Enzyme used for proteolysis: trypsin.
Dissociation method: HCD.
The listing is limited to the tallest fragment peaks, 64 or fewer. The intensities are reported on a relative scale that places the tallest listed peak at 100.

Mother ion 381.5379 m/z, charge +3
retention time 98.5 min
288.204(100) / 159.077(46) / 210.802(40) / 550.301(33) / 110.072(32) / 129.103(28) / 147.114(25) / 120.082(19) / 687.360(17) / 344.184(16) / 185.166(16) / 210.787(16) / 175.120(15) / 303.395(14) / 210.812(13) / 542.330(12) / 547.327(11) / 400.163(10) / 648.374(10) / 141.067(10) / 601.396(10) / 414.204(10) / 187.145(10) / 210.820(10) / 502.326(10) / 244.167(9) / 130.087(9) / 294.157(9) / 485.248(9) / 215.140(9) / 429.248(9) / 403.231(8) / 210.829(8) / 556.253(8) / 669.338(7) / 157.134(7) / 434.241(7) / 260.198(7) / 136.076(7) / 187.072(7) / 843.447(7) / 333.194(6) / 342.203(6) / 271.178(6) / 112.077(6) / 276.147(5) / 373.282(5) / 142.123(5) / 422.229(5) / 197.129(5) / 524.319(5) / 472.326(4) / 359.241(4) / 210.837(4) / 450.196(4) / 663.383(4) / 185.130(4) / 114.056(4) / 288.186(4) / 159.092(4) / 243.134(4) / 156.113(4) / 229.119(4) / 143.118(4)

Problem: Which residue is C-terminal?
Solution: Arginine (R).

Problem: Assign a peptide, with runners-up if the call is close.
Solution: DAIGVHFDIR
Conf.: very high

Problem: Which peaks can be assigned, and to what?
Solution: [(110.072, "imm(H)"), (120.082, "imm(F)"), (157.134, "int(AI-CO)"), (159.077, "a(2)"), (175.120, "y(1)"), (185.130, "int(AI)"), (187.072, "b(2)"), (229.119, "int(DI)"), (271.178, "y(2)-NH3"), (288.204, "y(2)"), (294.157, "int(GVH)"), (344.184, "y(5) 2+"), (400.163, "int(HFD)"), (403.231, "y(3)"), (422.229, "y(7) 2+"), (550.301, "y(4)"), (687.360, "y(5)"), (843.447, "y(7)")]

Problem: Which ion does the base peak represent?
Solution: m/z 288.204 is y(2): the last 2 residues (IR), charge 1+.

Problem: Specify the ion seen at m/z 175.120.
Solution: m/z 175.120 is due to y(1), that is, the last residue (R), charge 1+.

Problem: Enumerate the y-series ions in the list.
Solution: y1, y2, y3, y4, y5 and y7.